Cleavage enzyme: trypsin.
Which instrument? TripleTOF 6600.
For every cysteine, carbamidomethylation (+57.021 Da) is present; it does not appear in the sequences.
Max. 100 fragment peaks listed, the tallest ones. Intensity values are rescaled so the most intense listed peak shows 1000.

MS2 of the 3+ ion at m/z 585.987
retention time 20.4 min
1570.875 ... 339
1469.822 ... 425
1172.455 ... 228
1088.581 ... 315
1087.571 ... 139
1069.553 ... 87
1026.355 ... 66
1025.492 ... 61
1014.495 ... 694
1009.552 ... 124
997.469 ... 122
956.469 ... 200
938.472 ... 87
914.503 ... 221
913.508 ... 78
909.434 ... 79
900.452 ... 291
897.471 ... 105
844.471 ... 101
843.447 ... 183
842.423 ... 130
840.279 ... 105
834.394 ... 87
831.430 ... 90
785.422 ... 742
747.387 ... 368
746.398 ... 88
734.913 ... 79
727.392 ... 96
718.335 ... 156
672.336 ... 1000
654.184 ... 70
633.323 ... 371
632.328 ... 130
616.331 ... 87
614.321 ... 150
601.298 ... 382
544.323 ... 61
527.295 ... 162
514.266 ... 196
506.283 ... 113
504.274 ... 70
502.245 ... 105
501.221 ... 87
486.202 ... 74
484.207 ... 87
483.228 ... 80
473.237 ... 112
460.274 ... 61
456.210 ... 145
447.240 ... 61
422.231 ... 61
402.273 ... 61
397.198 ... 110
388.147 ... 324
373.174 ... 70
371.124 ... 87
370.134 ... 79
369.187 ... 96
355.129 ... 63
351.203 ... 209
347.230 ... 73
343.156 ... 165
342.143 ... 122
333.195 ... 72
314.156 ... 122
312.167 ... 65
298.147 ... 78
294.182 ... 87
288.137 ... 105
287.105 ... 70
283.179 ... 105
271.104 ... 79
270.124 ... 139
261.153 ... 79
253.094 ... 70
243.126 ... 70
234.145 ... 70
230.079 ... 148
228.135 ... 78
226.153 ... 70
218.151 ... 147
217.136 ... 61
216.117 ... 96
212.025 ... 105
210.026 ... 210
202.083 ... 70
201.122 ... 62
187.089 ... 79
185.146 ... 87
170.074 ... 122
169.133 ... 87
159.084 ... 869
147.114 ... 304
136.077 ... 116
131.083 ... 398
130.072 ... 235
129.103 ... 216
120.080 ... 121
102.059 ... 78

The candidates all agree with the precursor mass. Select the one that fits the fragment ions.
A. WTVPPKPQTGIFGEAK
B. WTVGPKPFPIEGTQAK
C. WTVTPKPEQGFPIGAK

It's B: WTVGPKPFPIEGTQAK. Count the b and y ions that match: 5 for A, 12 for B and 5 for C.

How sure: very high
Annotated peaks: 120.080: F immonium, 129.103: y1-18, 147.114: y1, 201.122: y2-17, 218.151: y2, 270.124: b2-18, 288.137: b2, 369.187: b3-18, 422.231: y8^2+, 504.274: y5, 633.323: y6, 734.913: y14^2+, 746.398: y7, 785.422: y15^2+, 843.447: y8, 913.508: b8, 1069.553: y10-18, 1087.571: y10